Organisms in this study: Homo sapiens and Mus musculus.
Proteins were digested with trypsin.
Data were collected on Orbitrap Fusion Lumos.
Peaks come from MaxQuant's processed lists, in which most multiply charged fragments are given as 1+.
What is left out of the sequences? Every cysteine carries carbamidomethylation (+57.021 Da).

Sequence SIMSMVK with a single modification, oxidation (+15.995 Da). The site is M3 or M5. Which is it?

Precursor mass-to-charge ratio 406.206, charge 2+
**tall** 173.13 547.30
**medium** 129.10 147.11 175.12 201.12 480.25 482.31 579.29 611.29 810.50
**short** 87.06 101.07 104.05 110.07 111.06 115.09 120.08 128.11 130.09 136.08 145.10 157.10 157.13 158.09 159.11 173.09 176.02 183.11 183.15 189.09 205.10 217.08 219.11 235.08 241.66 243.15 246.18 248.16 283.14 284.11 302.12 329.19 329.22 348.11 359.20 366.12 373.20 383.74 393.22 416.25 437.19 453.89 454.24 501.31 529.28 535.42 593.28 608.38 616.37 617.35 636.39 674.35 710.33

M5 bears the modification, and the peptide is SIMSM[Oxidation]VK. y3 at 393.22 and y4 at 480.25: consistent with M5, not with M3.

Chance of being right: 0.98
Matched peaks: 147.11 -> y1; 246.18 -> y2; 393.22 -> y3; 480.25 -> y4; 611.29 -> y5; 201.12 -> b2; 129.10 -> y1-H2O; 130.09 -> y1-NH3; 416.25 -> y4-CH4SO; 547.30 -> y5-CH4SO; 593.28 -> y5-H2O; 183.11 -> b2-H2O; 173.13 -> a2; 348.11 -> internal MSM[Oxidation]-H2O; 366.12 -> internal MSM[Oxidation]; 104.05 -> Imm-M